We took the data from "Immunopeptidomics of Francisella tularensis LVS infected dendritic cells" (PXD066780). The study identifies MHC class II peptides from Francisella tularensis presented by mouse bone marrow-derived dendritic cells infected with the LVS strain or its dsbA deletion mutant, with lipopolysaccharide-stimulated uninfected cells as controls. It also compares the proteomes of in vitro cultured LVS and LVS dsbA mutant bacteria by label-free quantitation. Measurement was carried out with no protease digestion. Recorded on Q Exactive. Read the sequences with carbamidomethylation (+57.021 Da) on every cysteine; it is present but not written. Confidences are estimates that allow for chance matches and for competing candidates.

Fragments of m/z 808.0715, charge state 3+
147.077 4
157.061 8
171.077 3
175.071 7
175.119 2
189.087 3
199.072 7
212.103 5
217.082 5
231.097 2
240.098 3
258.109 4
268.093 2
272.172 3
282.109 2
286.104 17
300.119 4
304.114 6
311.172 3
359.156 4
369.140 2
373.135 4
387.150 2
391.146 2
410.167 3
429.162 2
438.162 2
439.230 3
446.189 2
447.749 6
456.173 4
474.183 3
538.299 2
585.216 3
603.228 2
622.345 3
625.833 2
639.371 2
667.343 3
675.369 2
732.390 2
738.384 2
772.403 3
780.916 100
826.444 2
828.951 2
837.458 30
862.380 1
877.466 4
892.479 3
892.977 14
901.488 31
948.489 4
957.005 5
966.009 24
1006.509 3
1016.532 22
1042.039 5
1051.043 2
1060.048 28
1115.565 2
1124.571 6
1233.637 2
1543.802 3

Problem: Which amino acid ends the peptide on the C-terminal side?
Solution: Arginine (R).

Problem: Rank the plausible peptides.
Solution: SSESTEQLPNVQVEGPTPNRPR (prob. 98%)

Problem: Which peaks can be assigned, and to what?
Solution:
  175.12 y1+ +R
  272.17 y2+ +P
  639.37 y5+ +PNR
  447.75 y8++ +GPT
  625.83 y11++ +QVE
  675.37 y12++ +V
  732.39 y13++ +N
  780.92 y14++ +P
  901.49 y16++ +QL
  966.01 y17++ +E
  1016.53 y18++ +T
  1060.05 y19++ +S
  1124.57 y20++ +E
  175.07 b2+ +SS
  304.11 b3+ +E
  391.15 b4+ +S
  862.38 b8+
  622.35 y5-NH3+
  877.47 y8-NH3+
  1006.51 y9-NH3+
  1233.64 y11-NH3+
  1543.80 y14-NH3+
  772.40 y14-NH3++
  828.95 y15-NH3++
  892.48 y16-H2O++
  892.98 y16-NH3++
  957.01 y17-H2O++
  1051.04 y19-H2O++
  1115.57 y20-H2O++
  157.06 b2-H2O+
  286.10 b3-H2O+
  373.14 b4-H2O+
  474.18 b5-H2O+
  603.23 b6-H2O+
  147.08 a2+
  171.08 internal ST-H2O
  189.09 internal ST
  199.07 internal SE-H2O
  212.10 internal PN
  217.08 internal SE
  231.10 internal TE
  240.10 internal EQ-H2O
  258.11 internal EQ
  311.17 internal PNV
  359.16 internal TEQ
  439.23 internal PNVQ
  446.19 internal STEQ
  538.30 internal PNVQV
  667.34 internal PNVQVE

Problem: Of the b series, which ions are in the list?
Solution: b2, b3, b4 and b8.

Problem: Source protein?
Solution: Cytokine receptor common subunit beta (Csf2rb, P26955, Mus musculus), residues 562 to 583.